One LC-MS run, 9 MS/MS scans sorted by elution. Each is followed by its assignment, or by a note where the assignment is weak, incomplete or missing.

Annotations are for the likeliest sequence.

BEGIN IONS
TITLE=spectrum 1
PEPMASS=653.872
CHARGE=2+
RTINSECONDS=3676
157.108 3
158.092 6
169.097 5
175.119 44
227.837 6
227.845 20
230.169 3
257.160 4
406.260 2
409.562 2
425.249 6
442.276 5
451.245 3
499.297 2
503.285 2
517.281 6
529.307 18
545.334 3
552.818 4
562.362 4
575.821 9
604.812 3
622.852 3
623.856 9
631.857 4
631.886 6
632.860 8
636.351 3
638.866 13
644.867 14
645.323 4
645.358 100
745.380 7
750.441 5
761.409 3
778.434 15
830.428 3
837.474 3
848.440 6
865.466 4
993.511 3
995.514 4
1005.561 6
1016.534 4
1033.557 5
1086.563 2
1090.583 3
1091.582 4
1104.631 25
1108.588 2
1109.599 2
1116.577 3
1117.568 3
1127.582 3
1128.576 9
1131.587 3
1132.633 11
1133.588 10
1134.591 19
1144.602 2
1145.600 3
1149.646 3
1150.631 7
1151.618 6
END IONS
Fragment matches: [(645.358, "precursor-NH3(2+)"), (175.119, "y(1)"), (1104.631, "a(8)"), (529.307, "y(5)"), (778.434, "b(4)"), (644.867, "precursor-H2O(2+)"), (1132.633, "b(8)"), (745.380, "y(7)"), (848.440, "b(5)-NH3"), (425.249, "y(4)-NH3"), (1005.561, "a(7)"), (158.092, "y(1)-NH3"), (517.281, "b(7)(2+)"), (1033.557, "b(7)"), (750.441, "a(4)"), (169.097, "int PA"), (442.276, "y(4)"), (562.362, "b(2)"), (257.160, "y(2)-NH3"), (865.466, "b(5)"), (1016.534, "b(7)-NH3"), (157.108, "y(1)-H2O"), (761.409, "b(4)-NH3"), (837.474, "a(5)"), (545.334, "b(2)-NH3"), (451.245, "y(8)(2+)"), (406.260, "b(1)")]
Best hit: [+304.2071]-TRSESPAVR (99%)
Monoisotopic mass: 1305.7326 Da
Matched intensity: 62%
Protein's organism: Homo sapiens
Measured neutral mass: 1305.729 Da

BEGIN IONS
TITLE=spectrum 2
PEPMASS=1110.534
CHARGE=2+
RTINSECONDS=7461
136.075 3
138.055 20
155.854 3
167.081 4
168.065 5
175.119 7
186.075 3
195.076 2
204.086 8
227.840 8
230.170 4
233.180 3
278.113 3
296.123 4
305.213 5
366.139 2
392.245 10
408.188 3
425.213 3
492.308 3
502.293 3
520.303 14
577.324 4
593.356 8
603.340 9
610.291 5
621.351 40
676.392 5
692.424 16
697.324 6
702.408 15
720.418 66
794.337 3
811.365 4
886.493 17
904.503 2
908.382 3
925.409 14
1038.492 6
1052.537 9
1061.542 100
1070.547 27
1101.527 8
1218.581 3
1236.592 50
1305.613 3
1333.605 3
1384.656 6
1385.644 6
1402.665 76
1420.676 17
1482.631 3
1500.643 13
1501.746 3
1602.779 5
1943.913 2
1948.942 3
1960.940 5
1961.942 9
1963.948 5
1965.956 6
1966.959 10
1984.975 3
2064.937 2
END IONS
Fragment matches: [(1061.542, "precursor-H3PO4(2+)"), (1402.665, "y(13)-H3PO4"), (720.418, "b(4)"), (1236.592, "y(11)"), (621.351, "b(3)"), (886.493, "b(6)-H3PO4"), (692.424, "a(4)"), (702.408, "b(4)-H2O"), (925.409, "y(8)"), (520.303, "b(2)"), (1500.643, "y(13)"), (392.245, "b(1)"), (603.340, "b(3)-H2O"), (593.356, "a(3)"), (1101.527, "precursor-H2O(2+)"), (175.119, "y(1)"), (1038.492, "y(9)"), (697.324, "y(6)"), (1602.779, "y(15)-H3PO4"), (305.213, "intact tag"), (610.291, "y(5)"), (811.365, "y(7)"), (908.382, "y(8)-NH3"), (502.293, "b(2)-H2O"), (1501.746, "y(14)-H3PO4"), (1218.581, "y(11)-H2O"), (425.213, "y(3)"), (492.308, "a(2)"), (1482.631, "y(13)-H2O"), (1305.613, "y(12)-H3PO4"), (408.188, "y(3)-NH3"), (794.337, "y(7)-NH3"), (136.075, "immonium Y")]
Best hit: [+304.2071]-SQTVPS[+79.9663]PTINNSGQYSR (95%)
Monoisotopic mass: 2219.0544 Da
Matched intensity: 73%
Protein's organism: Homo sapiens
Measured neutral mass: 2219.053 Da

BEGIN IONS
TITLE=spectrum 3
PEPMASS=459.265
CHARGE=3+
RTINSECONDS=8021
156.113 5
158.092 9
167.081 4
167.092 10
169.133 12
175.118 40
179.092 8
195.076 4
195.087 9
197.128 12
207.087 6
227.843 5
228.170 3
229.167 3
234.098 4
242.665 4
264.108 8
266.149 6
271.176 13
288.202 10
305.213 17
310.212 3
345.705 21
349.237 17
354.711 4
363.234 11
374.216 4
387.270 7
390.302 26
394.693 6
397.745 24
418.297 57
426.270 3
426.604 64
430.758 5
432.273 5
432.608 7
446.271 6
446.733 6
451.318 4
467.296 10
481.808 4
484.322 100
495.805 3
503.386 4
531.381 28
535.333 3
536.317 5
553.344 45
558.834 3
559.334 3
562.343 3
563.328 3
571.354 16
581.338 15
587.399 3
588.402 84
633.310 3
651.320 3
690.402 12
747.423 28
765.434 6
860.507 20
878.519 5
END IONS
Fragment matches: [(484.322, "y(4)"), (588.402, "b(3)"), (426.604, "precursor-H3PO4(3+)"), (418.297, "b(1)"), (553.344, "y(5)-H3PO4"), (175.118, "y(1)"), (531.381, "b(2)"), (747.423, "y(7)-H3PO4"), (390.302, "a(1)"), (397.745, "b(5)-H3PO4(2+)"), (345.705, "y(6)-H3PO4(2+)"), (860.507, "y(8)-H3PO4"), (305.213, "intact tag"), (271.176, "y(2)-NH3"), (690.402, "y(6)-H3PO4"), (197.128, "int PV"), (169.133, "int PV-CO"), (363.234, "b(4)(2+)"), (167.092, "int GH-CO"), (467.296, "y(4)-NH3"), (288.202, "y(2)"), (158.092, "y(1)-NH3"), (195.087, "int GH"), (387.270, "y(3)"), (394.693, "y(6)(2+)"), (446.733, "b(5)(2+)"), (446.271, "b(6)-H3PO4(2+)"), (430.758, "y(8)-H3PO4(2+)"), (503.386, "a(2)"), (374.216, "y(7)-H3PO4(2+)"), (242.665, "y(4)(2+)"), (633.310, "y(5)-H2O"), (651.320, "y(5)"), (310.212, "int PVL"), (495.805, "b(7)-H3PO4(2+)")]
Best hit: [+304.2071]-LLGHS[+79.9663]PVLR (99%)
Monoisotopic mass: 1374.7709 Da
Matched intensity: 81%
Protein's organism: Homo sapiens
Measured neutral mass: 1374.773 Da

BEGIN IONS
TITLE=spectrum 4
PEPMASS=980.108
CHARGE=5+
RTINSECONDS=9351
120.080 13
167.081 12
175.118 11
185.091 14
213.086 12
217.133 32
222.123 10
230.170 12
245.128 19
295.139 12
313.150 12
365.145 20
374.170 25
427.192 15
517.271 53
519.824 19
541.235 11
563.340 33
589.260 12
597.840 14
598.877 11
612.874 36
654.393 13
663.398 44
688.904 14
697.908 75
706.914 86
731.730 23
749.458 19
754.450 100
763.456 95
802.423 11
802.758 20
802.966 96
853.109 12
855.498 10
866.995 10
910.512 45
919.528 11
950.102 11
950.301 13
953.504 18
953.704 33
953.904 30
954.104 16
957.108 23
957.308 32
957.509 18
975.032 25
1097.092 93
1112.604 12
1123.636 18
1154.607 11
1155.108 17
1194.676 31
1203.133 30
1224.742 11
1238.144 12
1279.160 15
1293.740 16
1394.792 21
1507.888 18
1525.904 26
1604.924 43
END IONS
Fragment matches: [(802.966, "y(13)(2+)"), (763.456, "b(9)(2+)"), (1097.092, "y(18)(2+)"), (706.914, "b(8)(2+)"), (517.271, "y(5)"), (910.512, "y(15)(2+)"), (663.398, "b(7)(2+)"), (1604.924, "y(13)"), (612.874, "b(6)(2+)"), (563.340, "b(5)(2+)"), (217.133, "int PF-CO"), (1194.676, "y(9)"), (1203.133, "y(20)(2+)"), (1525.904, "b(9)"), (975.032, "y(16)(2+)"), (374.170, "int PFE"), (731.730, "y(18)(3+)"), (1394.792, "y(11)"), (802.758, "y(20)(3+)+i"), (519.824, "b(4)(2+)"), (245.128, "int PF"), (1123.636, "y(8)"), (1155.108, "y(19)(2+)+i"), (1293.740, "y(10)"), (427.192, "int PSQN"), (185.091, "int PS"), (597.840, "y(9)(2+)"), (120.080, "immonium F"), (654.393, "b(7)-H2O(2+)"), (589.260, "int PFESQ"), (213.086, "int PD"), (313.150, "int PSQ"), (295.139, "int PSQ-H2O"), (1112.604, "b(16)(2+)"), (167.081, "int PS-H2O"), (802.423, "y(20)(3+)"), (175.118, "y(1)"), (541.235, "int PSQNN"), (1224.742, "b(6)"), (1154.607, "y(19)(2+)"), (919.528, "b(12)(2+)"), (866.995, "y(14)(2+)"), (855.498, "b(11)(2+)")]
Best hit: [+304.2071]-K[+304.2071]TAESVTSLPSQNNGTTS[+79.9663]PDPFESQPLTVASSK[+304.2071]PSSAR (85%); alternatively [+304.2071]-K[+304.2071]TAESVTSLPSQNNGTT[+79.9663]SPDPFESQPLTVASSK[+304.2071]PSSAR (10%)
Positional isomers that this scan does not fully resolve.
Monoisotopic mass: 4895.5012 Da
Matched intensity: 70%
Protein's organism: Homo sapiens
Measured neutral mass: 4895.504 Da

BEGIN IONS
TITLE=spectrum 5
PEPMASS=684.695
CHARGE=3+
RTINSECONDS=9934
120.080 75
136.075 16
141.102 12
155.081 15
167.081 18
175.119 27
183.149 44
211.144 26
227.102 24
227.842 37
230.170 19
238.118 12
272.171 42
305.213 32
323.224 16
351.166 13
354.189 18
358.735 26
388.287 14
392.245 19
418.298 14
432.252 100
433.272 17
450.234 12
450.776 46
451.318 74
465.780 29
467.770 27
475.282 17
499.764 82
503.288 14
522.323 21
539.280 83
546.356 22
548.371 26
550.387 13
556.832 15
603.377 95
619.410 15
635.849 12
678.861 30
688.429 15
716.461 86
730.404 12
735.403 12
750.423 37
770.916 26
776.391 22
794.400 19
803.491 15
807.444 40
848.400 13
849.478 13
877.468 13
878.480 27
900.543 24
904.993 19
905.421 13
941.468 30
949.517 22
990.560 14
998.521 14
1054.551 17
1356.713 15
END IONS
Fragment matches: [(539.280, "b(2)"), (499.764, "y(6)(2+)"), (120.080, "immonium F"), (451.318, "y(1)"), (450.776, "y(6)-H3PO4(2+)"), (305.213, "intact tag"), (941.468, "b(6)"), (900.543, "y(6)-H3PO4"), (776.391, "b(5)-H2O"), (392.245, "b(1)"), (794.400, "b(5)"), (475.282, "b(2)-CH4SO"), (1054.551, "b(7)"), (619.410, "y(3)-H3PO4"), (803.491, "y(5)-H3PO4"), (998.521, "y(6)"), (990.560, "b(7)-CH4SO"), (877.468, "b(6)-CH4SO"), (550.387, "y(2)"), (730.404, "b(5)-CH4SO")]
Best hit: [+304.2071]-SM[+15.9949]PASFLPPSS[+79.9663]VK[+304.2071] (85%); alternatively [+304.2071]-SM[+15.9949]PASFLPPS[+79.9663]SVK[+304.2071] (15%)
Positional isomers that this scan does not fully resolve.
Monoisotopic mass: 2051.0660 Da
Matched intensity: 36%
Protein's organism: Homo sapiens
Measured neutral mass: 2051.063 Da

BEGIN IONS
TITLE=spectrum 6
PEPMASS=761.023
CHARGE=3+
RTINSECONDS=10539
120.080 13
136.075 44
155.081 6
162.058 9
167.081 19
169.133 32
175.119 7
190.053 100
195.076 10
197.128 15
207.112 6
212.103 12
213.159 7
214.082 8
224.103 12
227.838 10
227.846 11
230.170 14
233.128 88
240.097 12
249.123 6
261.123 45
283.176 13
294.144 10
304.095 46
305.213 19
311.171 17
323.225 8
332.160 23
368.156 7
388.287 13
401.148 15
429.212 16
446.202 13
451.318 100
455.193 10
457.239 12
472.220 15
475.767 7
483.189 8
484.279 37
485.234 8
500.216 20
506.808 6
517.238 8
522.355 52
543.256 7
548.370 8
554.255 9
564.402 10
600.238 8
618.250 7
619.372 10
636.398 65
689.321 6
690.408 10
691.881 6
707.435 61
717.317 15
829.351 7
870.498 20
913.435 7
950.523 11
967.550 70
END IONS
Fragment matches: [(190.053, "b(1)"), (451.318, "y(1)"), (233.128, "int PY-CO"), (967.550, "y(6)"), (636.398, "y(3)"), (707.435, "y(4)"), (522.355, "y(2)"), (304.095, "b(2)"), (261.123, "int PY"), (136.075, "immonium Y"), (484.279, "y(6)(2+)"), (169.133, "int PV-CO"), (332.160, "int PYA"), (500.216, "b(4)"), (870.498, "y(5)"), (305.213, "intact tag"), (311.171, "int NPV"), (472.220, "a(4)"), (197.128, "int PV"), (401.148, "b(3)"), (446.202, "int PYAN"), (240.097, "b(2)-CH4SO"), (212.103, "int NP"), (950.523, "y(6)-NH3"), (619.372, "y(3)-NH3"), (690.408, "y(4)-NH3"), (162.058, "a(1)"), (485.234, "int PGSSGV"), (517.238, "int PYANA"), (483.189, "b(4)-NH3"), (829.351, "b(7)-H3PO4"), (475.767, "y(6)-NH3(2+)"), (155.081, "int PG")]
Best hit: [+42.0106]-M[+15.9949]NPVYS[+79.9663]PGSSGVPYANAK[+304.2071] (75%); alternatively [+42.0106]-M[+15.9949]NPVYSPGS[+79.9663]SGVPYANAK[+304.2071] (10%); alternatively [+42.0106]-M[+15.9949]NPVYSPGSS[+79.9663]GVPYANAK[+304.2071] (10%)
Positional isomers that this scan does not fully resolve.
Protein's organism: Homo sapiens
Measured neutral mass: 2280.047 Da

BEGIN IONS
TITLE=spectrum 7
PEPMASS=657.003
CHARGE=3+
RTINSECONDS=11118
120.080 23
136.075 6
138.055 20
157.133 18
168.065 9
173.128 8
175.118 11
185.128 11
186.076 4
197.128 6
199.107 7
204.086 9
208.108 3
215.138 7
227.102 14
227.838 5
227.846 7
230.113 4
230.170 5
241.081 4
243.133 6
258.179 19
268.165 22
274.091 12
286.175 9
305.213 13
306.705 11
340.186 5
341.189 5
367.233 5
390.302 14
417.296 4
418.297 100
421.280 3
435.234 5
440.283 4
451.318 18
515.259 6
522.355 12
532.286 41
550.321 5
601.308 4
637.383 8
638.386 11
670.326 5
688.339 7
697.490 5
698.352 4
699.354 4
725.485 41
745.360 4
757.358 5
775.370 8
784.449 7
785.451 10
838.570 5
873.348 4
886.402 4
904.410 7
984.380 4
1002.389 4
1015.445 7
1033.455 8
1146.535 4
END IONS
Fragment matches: [(418.297, "b(1)"), (532.286, "y(4)"), (725.485, "b(4)"), (390.302, "a(1)"), (305.213, "intact tag"), (175.118, "y(1)"), (775.370, "y(7)-H3PO4"), (1033.455, "y(9)-H3PO4"), (904.410, "y(8)-H3PO4"), (688.339, "y(6)-H3PO4"), (215.138, "int IE-CO"), (243.133, "int IE"), (136.075, "immonium Y"), (515.259, "y(4)-NH3"), (838.570, "b(5)"), (550.321, "int PPIIE"), (435.234, "y(3)"), (697.490, "a(4)"), (1146.535, "y(10)-H3PO4"), (601.308, "y(5)-H3PO4"), (873.348, "y(7)"), (984.380, "y(8)-H2O"), (1002.389, "y(8)"), (421.280, "int PPII")]
Best hit: [+304.2071]-IPPIIEESSS[+79.9663]PPYR (95%)
Monoisotopic mass: 1967.9930 Da
Matched intensity: 47%
Protein's organism: Homo sapiens
Measured neutral mass: 1967.987 Da

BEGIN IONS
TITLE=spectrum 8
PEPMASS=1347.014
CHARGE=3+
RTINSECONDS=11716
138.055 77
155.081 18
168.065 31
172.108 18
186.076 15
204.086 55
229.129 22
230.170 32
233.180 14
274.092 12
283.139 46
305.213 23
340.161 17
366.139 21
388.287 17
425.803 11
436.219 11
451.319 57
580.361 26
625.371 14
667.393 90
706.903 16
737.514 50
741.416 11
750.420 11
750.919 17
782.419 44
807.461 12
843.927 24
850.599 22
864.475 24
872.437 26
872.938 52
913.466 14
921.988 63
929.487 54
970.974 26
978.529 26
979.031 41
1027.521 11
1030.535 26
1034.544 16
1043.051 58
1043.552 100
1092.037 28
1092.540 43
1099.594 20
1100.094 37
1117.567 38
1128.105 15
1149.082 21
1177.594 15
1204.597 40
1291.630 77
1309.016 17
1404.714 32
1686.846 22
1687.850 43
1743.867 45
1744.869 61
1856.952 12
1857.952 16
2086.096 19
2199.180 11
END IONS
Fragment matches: [(1043.552, "b(13)-H3PO4(2+)+i"), (667.393, "y(3)"), (1291.630, "y(9)"), (921.988, "b(11)-H3PO4(2+)"), (1744.869, "y(14)+i"), (1043.051, "b(13)-H3PO4(2+)"), (451.319, "y(1)"), (929.487, "y(5)"), (872.938, "y(14)(2+)+i"), (737.514, "b(1)"), (283.139, "int PGQ"), (1743.867, "y(14)"), (782.419, "y(4)"), (1092.540, "b(13)(2+)+i"), (1687.850, "y(13)+i"), (979.031, "b(12)-H3PO4(2+)+i"), (1204.597, "y(8)"), (1117.567, "y(7)"), (1100.094, "b(14)-H3PO4(2+)+i"), (1404.714, "y(10)"), (1092.037, "b(13)(2+)"), (872.437, "y(14)(2+)"), (1030.535, "y(6)"), (580.361, "y(2)"), (970.974, "b(11)(2+)"), (978.529, "b(12)-H3PO4(2+)"), (843.927, "y(13)(2+)"), (864.475, "b(10)-H3PO4(2+)"), (305.213, "intact tag"), (1686.846, "y(13)"), (850.599, "b(2)"), (1099.594, "b(14)-H3PO4(2+)"), (155.081, "int GP"), (750.919, "b(8)-H3PO4(2+)+i"), (340.161, "int GPGQ"), (706.903, "b(7)-H3PO4(2+)"), (1857.952, "y(15)+i"), (1128.105, "b(15)-H3PO4(2+)"), (625.371, "b(6)-H3PO4(2+)"), (913.466, "b(10)(2+)"), (1856.952, "y(15)"), (750.420, "b(8)-H3PO4(2+)"), (425.803, "b(2)(2+)"), (1027.521, "b(12)(2+)")]
Best hit: [+304.2071]-K[+304.2071]ISENS[+79.9663]YSLDDLEIGPGQLSSSTFDSEK[+304.2071] (80%); alternatively [+304.2071]-K[+304.2071]IS[+79.9663]ENSYSLDDLEIGPGQLSSSTFDSEK[+304.2071] (20%)
Positional isomers that this scan does not fully resolve.
Protein's organism: Homo sapiens
Measured neutral mass: 4038.020 Da

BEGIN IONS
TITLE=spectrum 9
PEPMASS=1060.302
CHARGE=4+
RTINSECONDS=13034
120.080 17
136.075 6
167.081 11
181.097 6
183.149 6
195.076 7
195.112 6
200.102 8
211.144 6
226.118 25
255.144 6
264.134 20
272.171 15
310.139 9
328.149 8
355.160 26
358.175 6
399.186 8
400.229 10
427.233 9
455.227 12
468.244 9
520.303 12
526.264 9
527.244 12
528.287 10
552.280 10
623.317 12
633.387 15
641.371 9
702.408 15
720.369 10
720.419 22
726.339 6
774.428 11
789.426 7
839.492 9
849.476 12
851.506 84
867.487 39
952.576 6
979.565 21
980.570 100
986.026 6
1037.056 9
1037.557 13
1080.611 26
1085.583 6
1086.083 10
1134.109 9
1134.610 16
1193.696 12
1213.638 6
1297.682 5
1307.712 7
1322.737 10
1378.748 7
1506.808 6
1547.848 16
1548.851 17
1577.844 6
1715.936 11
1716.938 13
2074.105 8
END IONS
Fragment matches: [(980.570, "b(6)"), (851.506, "y(7)"), (867.487, "b(5)"), (355.160, "int PQE"), (1080.611, "y(9)"), (226.118, "int PQ"), (720.419, "b(4)"), (979.565, "y(8)"), (120.080, "immonium F"), (1548.851, "y(13)+i"), (1134.610, "y(20)(2+)+i"), (1547.848, "y(13)"), (633.387, "b(3)"), (702.408, "b(4)-H2O"), (272.171, "y(2)"), (1716.938, "y(15)+i"), (1037.557, "y(18)(2+)+i"), (849.476, "b(5)-H2O"), (527.244, "int PTEAQ"), (623.317, "int PPPYPA"), (520.303, "b(2)"), (1193.696, "y(10)"), (455.227, "int PPPY"), (774.428, "y(13)(2+)"), (1715.936, "y(15)"), (1086.083, "y(19)(2+)+i"), (528.287, "y(4)"), (400.229, "y(3)"), (1322.737, "y(11)"), (552.280, "int PPPPY"), (1037.056, "y(18)(2+)"), (310.139, "int PTE-H2O"), (468.244, "int PQEL"), (641.371, "y(5)"), (1134.109, "y(20)(2+)"), (839.492, "a(5)"), (526.264, "int PPYPA"), (200.102, "int AQ"), (399.186, "int PTEA"), (328.149, "int PTE"), (1307.712, "b(9)"), (1378.748, "b(10)"), (952.576, "a(6)"), (211.144, "int LP"), (195.112, "int PP"), (136.075, "immonium Y"), (1506.808, "b(11)"), (255.144, "y(2)-NH3"), (358.175, "int PPY"), (1577.844, "b(12)"), (183.149, "int LP-CO"), (1085.583, "y(19)(2+)")]
Best hit: [+304.2071]-SQLSFLPTEAQAQVS[+79.9663]PPPPYPAPQELTQPLLQQPR (99%)
Monoisotopic mass: 4237.1785 Da
Matched intensity: 89%
Protein's organism: Homo sapiens
Measured neutral mass: 4237.179 Da

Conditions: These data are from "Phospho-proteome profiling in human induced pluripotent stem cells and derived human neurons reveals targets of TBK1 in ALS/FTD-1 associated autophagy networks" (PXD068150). This sample is of Homo sapiens origin. The sample: method: TMTpro 18-plex, Orbitrap HCD MS2. Enzyme used for proteolysis: trypsin. The data were collected using HCD fragmentation.